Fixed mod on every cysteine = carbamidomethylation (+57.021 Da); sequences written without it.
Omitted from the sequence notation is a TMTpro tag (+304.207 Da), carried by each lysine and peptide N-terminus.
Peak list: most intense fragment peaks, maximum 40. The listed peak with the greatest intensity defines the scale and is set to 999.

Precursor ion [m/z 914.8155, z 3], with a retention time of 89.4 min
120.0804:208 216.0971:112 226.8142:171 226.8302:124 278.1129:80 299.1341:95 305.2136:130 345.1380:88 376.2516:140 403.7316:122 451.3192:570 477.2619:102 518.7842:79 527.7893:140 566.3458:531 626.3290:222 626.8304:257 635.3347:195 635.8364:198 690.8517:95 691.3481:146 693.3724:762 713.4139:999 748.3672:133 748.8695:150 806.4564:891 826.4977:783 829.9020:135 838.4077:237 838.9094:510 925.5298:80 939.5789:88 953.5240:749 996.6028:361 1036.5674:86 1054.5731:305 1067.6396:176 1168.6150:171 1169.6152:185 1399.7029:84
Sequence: ATTDLFTNTENYAGIIFDK - high
Modifications: only the fixed ones; Chemical formula: C112[13C]14H194N24[15N]4O39; Monoisotopic mass: 2741.4409 Da; Precursor mass error: -5.9 ppm; Matched intensity: 70%; Cleavages seen: 13 of 18; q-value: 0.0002; Source protein: Dipeptidyl anminopeptidase (Bd2519, Q6MK90); Taxon: Bdellovibrio bacteriovorus; Precursor neutral mass: 2741.425 Da; Order not fixed by the main ion series: T2-D4, T9-Y12
Peak annotations: y1 451.3192 | y2 566.3458 | y3 713.4139 | y4 826.4977 | y5 939.5789 | y6 996.6028 | y7 1067.6396 | b1 376.2516 | b4 693.3724 | b5 806.4564 | b6 953.5240 | b7 1054.5731 | b8 1168.6150 | b7-H2O 1036.5674 | a6 925.5298 | int(TN) 216.0971 | int(NY) 278.1129 | int(NTE) 345.1380 | imm. F 120.0804 | tag ion 305.2136 | b8+i 1169.6152

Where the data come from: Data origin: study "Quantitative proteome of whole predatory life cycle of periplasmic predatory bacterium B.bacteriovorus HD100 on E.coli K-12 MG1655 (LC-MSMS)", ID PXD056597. Sample origin: Bdellovibrio bacteriovorus HD100. Conditions of this sample: strain: HD100 and K-12 MG1655; material: cell pellet; genotype: wild type; medium: Ca/HEPES buffer. Proteins were digested with trypsin. Recorded on Orbitrap Fusion Lumos.